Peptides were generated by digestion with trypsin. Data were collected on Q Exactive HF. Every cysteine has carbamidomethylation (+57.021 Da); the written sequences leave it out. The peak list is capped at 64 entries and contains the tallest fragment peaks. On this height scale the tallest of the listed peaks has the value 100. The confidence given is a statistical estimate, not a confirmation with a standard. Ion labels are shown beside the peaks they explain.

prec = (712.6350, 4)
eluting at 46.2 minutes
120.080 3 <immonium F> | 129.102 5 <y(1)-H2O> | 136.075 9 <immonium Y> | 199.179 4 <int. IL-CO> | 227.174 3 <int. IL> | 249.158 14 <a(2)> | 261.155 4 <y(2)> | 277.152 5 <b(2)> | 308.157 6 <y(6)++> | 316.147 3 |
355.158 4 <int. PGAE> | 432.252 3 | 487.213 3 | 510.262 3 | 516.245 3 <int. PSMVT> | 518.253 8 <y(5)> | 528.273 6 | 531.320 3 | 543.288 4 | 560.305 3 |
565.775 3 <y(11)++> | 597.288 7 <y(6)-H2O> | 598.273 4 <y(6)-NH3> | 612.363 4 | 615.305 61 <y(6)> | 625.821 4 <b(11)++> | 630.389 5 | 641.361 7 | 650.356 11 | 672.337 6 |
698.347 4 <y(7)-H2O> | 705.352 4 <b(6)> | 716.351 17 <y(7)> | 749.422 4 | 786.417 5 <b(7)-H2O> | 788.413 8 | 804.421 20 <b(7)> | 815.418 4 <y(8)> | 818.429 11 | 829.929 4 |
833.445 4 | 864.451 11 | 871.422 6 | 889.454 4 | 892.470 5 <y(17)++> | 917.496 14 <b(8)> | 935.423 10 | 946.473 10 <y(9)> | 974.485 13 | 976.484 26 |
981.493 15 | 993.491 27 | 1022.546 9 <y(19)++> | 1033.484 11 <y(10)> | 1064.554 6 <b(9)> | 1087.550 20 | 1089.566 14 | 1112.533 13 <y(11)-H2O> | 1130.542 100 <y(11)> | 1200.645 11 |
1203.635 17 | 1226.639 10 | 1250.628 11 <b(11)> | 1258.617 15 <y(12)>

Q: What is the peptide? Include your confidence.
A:
1) YLADNKVLFEGILLKPSMVTPGAENK, 99%
Likely co-fragmented peptide: ATDKPFQM(+15.99)PIEDVFSIAGR, charge 3, m/z 713.35; its peaks: y(6) 650.356, y(7) 749.422, y(8) 864.451, b(8) 935.423, y(9) 993.491